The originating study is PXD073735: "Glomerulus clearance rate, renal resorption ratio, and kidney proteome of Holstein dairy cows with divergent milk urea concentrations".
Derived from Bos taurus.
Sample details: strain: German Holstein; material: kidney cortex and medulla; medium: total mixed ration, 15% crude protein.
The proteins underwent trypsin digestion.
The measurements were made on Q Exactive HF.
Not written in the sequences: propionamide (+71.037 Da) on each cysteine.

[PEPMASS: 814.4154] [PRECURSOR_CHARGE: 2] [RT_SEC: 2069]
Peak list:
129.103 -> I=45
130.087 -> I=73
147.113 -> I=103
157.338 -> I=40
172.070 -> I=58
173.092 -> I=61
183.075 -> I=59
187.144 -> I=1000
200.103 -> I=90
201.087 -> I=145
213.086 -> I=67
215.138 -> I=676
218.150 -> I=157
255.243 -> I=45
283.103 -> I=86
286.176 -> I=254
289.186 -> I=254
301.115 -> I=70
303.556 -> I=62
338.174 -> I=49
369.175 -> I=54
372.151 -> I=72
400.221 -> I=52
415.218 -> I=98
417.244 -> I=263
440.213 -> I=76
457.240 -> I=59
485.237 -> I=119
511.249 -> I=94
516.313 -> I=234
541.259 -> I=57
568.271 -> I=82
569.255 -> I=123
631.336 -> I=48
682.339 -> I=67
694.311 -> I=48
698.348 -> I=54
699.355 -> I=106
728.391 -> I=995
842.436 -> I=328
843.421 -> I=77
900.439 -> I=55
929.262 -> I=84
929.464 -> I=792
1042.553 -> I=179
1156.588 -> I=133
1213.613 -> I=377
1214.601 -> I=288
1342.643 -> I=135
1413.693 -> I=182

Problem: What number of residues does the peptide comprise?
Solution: It contains 16 residues.

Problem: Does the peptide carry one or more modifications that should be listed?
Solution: Yes, modified as follows: deamidation on Q4.

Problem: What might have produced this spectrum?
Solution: TIAQ(deam)GNLSNPDVQAAK [near certain]

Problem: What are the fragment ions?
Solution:
- y1-H2O, 129.103
- y1-NH3, 130.087
- y1, 147.113
- internal GN, 172.070
- internal AQ(deam)-CO, 173.092
- a2, 187.144
- internal QA, 200.103
- internal AQ(deam), 201.087
- internal PD, 213.086
- b2, 215.138
- y2, 218.150
- b3, 286.176
- y3, 289.186
- internal Q(deam)GN, 301.115
- internal AQ(deam)GN, 372.151
- y4-NH3, 400.221
- b4, 415.218
- y4, 417.244
- internal PDVQ, 440.213
- internal PDVQA, 511.249
- y5, 516.313
- b6-H2O, 568.271
- b6-NH3, 569.255
- y6, 631.336
- b7-NH3, 682.339
- y14-H2O++, 698.348
- y7, 728.391
- y8, 842.436
- b9, 900.439
- y9, 929.464
- y10, 1042.553
- y11, 1156.588
- y12, 1213.613
- y13, 1342.643
- y14, 1413.693

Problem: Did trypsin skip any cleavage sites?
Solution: None.

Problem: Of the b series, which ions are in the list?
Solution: b2, b3, b4 and b9.

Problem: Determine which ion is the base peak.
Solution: That peak, m/z 187.144, is a2: the first 2 residues (TI), charge 1+, minus CO.

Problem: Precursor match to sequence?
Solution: The theoretical m/z is 814.4179, which gives an error of -3.1 ppm.